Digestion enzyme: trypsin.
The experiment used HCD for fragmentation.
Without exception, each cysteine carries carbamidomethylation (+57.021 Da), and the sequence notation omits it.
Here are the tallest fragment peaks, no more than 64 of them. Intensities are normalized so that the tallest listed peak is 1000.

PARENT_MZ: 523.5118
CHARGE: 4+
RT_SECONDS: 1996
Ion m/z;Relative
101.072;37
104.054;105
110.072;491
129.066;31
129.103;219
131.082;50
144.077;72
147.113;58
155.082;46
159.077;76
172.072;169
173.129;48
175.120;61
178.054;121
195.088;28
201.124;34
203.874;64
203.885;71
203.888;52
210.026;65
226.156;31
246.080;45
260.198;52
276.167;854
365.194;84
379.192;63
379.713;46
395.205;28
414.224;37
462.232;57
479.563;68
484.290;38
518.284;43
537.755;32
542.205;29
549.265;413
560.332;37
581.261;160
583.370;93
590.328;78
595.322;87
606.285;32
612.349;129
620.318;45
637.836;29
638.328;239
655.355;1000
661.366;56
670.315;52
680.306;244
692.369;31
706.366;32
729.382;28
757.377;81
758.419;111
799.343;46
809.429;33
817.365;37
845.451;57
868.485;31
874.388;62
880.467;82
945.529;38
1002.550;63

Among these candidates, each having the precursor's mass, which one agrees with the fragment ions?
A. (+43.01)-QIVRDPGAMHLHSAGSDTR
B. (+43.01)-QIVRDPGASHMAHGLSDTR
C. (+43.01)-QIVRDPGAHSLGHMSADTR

Candidate C. Compare the matched b and y ions: 9 for A, 9 for B and 17 for C.

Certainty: 99%
Annotation: 101.072: imm(Q) | 104.054: imm(M) | 110.072: imm(H) | 129.066: GA internal | 131.082: SA-CO internal | 144.077: a1+ | 155.082: PG internal | 159.077: SA internal | 172.072: b1+ | 173.129: SL-CO internal | 175.120: y1+ | 195.088: GH internal | 201.124: SL internal | 276.167: y2+ | 395.205: HSLG internal | 462.232: y4+ | 479.563: y14+++ | 484.290: IVRD internal | 537.755: y10++ | 549.265: y5+ | 606.285: y11++ | 637.836: b12++ | 638.328: b5-NH3+ | 655.355: b5+ | 670.315: y13++ | 680.306: y6+ | 706.366: b13++ | 809.429: b7+ | 817.365: y7+ | 874.388: y8+ | 880.467: b8+